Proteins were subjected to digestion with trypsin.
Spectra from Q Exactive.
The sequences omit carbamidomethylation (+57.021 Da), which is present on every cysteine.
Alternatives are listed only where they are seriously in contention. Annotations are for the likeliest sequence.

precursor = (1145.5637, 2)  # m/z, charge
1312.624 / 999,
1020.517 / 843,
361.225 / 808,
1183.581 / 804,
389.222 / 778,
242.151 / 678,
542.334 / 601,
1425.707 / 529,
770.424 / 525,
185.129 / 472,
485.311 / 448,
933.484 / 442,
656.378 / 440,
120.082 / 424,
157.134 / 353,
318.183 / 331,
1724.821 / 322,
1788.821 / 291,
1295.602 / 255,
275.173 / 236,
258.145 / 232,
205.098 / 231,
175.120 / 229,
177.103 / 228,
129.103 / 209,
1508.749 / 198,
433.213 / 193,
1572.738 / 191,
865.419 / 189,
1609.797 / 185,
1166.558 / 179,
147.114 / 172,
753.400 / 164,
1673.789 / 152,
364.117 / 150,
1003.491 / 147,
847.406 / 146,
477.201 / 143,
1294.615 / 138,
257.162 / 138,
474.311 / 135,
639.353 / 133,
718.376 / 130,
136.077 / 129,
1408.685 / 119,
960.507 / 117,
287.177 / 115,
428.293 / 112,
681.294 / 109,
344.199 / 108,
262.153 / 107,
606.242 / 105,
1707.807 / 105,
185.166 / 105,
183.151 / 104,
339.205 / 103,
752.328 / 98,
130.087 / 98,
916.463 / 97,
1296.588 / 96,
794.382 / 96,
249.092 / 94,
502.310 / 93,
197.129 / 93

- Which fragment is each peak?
  - 147.114: y1 +K
- 275.173: y2 +Q
- 485.311: y4 +PI
- 542.334: y5 +G
- 656.378: y6 +N
- 770.424: y7 +N
- 933.484: y8 +Y
- 1020.517: y9 +S
- 1183.581: y10 +Y
- 1312.624: y11 +E
- 1425.707: y12 +I
- 1572.738: y13 +M(+15.99)
- 1673.789: y14 +T
- 1788.821: y15 +D
- 185.129: b2 +AI
- 242.151: b3 +G
- 389.222: b4 +F
- 502.310: b5 +I
- 718.376: b7 +DT
- 865.419: b8 +M(+15.99)
- 129.103: y1-H2O
- 130.087: y1-NH3
- 257.162: y2-H2O
- 258.145: y2-NH3
- 639.353: y6-NH3
- 753.400: y7-NH3
- 916.463: y8-NH3
- 1003.491: y9-NH3
- 1166.558: y10-NH3
- 1294.615: y11-H2O
- 1295.602: y11-NH3
- 1408.685: y12-NH3
- 1508.749: y13-CH4SO
- 1609.797: y14-CH4SO
- 1724.821: y15-CH4SO
- 847.406: b8-H2O
- 157.134: a2
- 361.225: a4
- 474.311: a5
- 177.103: internal GF-CO
- 205.098: internal GF
- 249.092: internal TM(+15.99)
- 318.183: internal IGF
- 339.205: internal PIQ
- 364.117: internal DTM(+15.99)
- 433.213: internal GFID
- 477.201: internal IDTM(+15.99)
- 120.082: Imm-F
- 136.077: Imm-Y

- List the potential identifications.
    AIGFIDTM(+15.99)IEYSYNNGPIQK [99%]